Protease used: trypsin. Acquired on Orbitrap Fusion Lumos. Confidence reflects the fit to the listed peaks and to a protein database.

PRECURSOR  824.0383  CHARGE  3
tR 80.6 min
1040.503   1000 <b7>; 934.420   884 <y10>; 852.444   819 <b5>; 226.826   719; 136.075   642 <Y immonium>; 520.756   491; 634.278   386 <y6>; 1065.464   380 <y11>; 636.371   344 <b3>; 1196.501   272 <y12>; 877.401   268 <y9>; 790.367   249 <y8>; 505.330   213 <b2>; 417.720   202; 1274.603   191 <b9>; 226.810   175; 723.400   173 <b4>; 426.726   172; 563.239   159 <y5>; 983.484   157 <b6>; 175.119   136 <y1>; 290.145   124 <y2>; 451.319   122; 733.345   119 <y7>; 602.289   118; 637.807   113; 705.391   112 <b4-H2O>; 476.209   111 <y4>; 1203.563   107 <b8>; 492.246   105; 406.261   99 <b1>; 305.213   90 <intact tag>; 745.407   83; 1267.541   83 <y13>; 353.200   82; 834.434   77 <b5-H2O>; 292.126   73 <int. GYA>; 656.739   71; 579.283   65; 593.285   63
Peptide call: [+304.2071]-TVMSEMGYAMMGSGVASGEDR - confident
Modifications: a TMTpro tag on the N-terminus
Elemental formula: C94[13C]7H165N25[15N]2O36S4
Theoretical neutral mass: 2469.0969 Da
Error: -1.5 ppm
Matched intensity: 74%